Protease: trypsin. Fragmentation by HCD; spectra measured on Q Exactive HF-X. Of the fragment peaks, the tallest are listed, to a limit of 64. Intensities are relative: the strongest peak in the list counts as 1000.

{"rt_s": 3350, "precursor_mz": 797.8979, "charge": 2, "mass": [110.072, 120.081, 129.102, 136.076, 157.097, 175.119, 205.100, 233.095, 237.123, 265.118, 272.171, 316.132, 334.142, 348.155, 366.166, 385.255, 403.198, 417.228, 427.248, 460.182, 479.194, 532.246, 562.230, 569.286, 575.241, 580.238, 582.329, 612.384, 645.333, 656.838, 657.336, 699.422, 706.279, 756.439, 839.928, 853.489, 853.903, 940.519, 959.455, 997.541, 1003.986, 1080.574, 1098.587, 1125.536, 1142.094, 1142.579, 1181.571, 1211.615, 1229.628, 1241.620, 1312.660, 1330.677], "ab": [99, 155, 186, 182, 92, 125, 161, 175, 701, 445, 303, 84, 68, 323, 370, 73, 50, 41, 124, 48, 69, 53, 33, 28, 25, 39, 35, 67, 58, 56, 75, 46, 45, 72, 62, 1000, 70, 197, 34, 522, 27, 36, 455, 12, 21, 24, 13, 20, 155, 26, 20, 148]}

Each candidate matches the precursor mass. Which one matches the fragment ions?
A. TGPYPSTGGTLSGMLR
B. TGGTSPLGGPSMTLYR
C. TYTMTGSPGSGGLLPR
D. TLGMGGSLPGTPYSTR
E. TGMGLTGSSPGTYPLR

C, sequence TYTMTGSPGSGGLLPR. Matched b and y fragment ions: 1 for A, 1 for B, 14 for C, 2 for D and 2 for E.

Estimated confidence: 99%
Assigned peaks: {"y_9": 853.489, "a_2": 237.123, "y_11": 997.541, "y_12": 1098.587, "b_2": 265.118, "b_3": 366.166, "b_3-H2O": 348.155, "y_2": 272.171, "y_10": 940.519, "imm Y": 136.076, "int. TM": 233.095, "int. TM-CO": 205.100, "y_13": 1229.628, "y_14": 1330.677, "y_1": 175.119, "y_9++": 427.248, "int. TMT-H2O": 316.132, "y_14-H2O++ isotope": 657.336, "y_3": 385.255, "y_8": 756.439, "b_4-H2O": 479.194, "int. TMT": 334.142, "y_6": 612.384, "y_14-H2O++": 656.838, "b_5-H2O": 580.238, "y_12-H2O": 1080.574, "y_14-H2O": 1312.660, "y_13-H2O": 1211.615}